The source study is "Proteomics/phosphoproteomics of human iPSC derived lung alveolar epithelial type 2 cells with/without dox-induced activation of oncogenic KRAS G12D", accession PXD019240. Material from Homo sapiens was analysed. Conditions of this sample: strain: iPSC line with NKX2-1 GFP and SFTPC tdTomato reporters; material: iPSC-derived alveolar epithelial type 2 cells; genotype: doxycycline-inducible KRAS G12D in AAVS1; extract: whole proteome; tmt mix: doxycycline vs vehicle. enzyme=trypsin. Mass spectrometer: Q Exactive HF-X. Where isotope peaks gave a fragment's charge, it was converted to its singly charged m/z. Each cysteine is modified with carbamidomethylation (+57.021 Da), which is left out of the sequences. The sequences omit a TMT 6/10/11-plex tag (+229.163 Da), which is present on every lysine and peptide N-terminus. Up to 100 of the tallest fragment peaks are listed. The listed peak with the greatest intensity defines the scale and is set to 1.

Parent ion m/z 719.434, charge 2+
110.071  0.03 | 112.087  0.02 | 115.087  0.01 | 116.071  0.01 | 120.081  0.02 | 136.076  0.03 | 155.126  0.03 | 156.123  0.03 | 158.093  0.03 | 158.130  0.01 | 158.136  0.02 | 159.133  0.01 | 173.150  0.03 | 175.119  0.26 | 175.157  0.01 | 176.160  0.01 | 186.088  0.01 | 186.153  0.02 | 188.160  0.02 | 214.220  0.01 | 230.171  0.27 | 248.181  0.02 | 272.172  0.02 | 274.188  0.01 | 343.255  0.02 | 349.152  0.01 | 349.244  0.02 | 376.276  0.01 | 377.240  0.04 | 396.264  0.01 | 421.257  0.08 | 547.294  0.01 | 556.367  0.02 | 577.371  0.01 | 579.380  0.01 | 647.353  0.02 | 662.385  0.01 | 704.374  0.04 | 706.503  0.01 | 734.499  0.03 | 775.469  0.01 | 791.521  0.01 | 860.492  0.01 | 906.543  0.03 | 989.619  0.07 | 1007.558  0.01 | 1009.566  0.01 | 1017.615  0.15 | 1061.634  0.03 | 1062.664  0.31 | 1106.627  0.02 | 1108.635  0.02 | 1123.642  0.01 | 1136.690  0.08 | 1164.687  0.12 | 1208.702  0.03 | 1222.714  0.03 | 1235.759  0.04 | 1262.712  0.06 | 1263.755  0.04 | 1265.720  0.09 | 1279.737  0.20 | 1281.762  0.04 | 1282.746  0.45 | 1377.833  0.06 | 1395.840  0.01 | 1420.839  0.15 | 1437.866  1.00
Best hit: FKGPEFVR
Chance of being right: 99%
Alternative assignments: none found
Mods: only the fixed ones; Molecular formula: C63[13C]8H110N14[15N]2O15; Monoisotopic mass: 1436.8546 Da; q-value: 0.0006
Ion assignments: [(112.087, "imm. R-NH3"), (120.081, "imm. F"), (158.093, "y1-NH3"), (175.119, "y1"), (230.171, "cleaved tag"), (274.188, "y2"), (349.244, "a1"), (377.240, "b1"), (421.257, "y3"), (647.353, "y5"), (704.374, "y6"), (706.503, "a2"), (734.499, "b2"), (791.521, "b3"), (989.619, "a5"), (1017.615, "b5"), (1061.634, "y7"), (1136.690, "a6"), (1164.687, "b6"), (1235.759, "a7"), (1263.755, "b7"), (1437.866, "precursor")]